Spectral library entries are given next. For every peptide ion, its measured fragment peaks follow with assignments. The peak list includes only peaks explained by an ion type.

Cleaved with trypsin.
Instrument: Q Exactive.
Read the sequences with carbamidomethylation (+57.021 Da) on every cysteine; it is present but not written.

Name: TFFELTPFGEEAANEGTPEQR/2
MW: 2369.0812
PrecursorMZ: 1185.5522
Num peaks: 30
120.081 46 F immonium
175.120 7 y1+
215.140 6 internal LT
221.129 34 a2+
227.103 2 internal PE
243.135 2 internal EL
249.125 44 b2+
267.151 5 internal FF-CO
277.119 33 internal FE
295.144 5 internal FF
302.151 3 internal PFG
303.177 17 y2+
326.171 6 internal ELT-H2O
344.180 3 internal ELT
390.204 7 internal FEL
396.191 13 b3+
512.255 3 y4-NH3+
525.235 9 b4+
529.272 25 y4+
560.232 3 internal PFGEE
630.317 3 y5+
687.340 14 y6+
816.374 4 y7+
930.419 16 y8+
1001.458 5 y9+
1072.500 10 y10+
1201.533 6 y11+
1387.608 8 y13+
1631.731 100 y15+
1732.749 5 y16+
Confidence: confident, 99%

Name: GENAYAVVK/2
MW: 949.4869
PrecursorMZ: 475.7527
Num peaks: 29
129.103 54 y1-H2O+
130.087 33 y1-NH3+
136.076 49 Y immonium
143.118 8 internal AV-CO
147.113 57 y1+
158.093 19 internal NA-CO
159.077 100 a2+
169.060 3 b2-H2O+
171.113 11 internal AV
186.088 19 internal NA
187.072 43 b2+
207.113 11 internal AY-CO
228.171 8 y2-H2O+
235.108 44 internal AY
246.182 49 y2+
270.181 2 internal AVV
301.114 8 b3+
306.146 20 internal AYA
334.176 18 internal YAV
345.250 17 y3+
349.151 37 internal NAY
372.150 3 b4+
405.213 7 internal AYAV
416.288 32 y4+
420.189 34 internal NAYA
579.353 26 y5+
650.387 12 y6+
747.403 6 y7-NH3+
764.429 9 y7+
Confidence: confident, 99%